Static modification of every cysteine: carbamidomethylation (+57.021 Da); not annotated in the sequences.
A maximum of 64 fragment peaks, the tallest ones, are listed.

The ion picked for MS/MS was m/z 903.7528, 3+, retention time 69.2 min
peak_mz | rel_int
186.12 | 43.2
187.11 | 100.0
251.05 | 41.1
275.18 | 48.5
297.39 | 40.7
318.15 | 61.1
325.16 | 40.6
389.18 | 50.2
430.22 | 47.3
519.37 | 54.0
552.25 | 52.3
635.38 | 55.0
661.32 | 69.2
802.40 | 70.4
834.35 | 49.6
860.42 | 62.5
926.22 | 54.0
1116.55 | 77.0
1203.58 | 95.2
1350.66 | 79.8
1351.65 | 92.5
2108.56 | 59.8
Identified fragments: 661.32 [y_6+], 860.42 [y_8+ +QA], 1116.55 [y_11+ +GAQ], 1203.58 [y_12+ +S], 1350.66 [y_13+ +F], 187.11 [b_2+ +SV], 318.15 [b_3+ +M], 389.18 [b_4+ +A], 552.25 [b_5+ +Y]
Peptide matches:
#1 SVMAYVSSYYHAFSGAQQAETAANR [0.90]
Calculated mass: 2708.2289 Da | Intensity explained: 48% | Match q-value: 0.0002 | Protein: F-actin cross-linking protein (RRG08_054360, A0AAE1B499) | Observed mass: 2708.237 Da | Stretches of unproven order: S1-V2, V6-A12, G15-Q17, Q18-A19, E20-R25

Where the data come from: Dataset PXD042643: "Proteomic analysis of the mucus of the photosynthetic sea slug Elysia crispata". The analysed material came from Elysia crispata. Experimental condition: material: mucus; time: adult. Proteins were digested with trypsin. Spectra were recorded on Q Exactive using HCD fragmentation.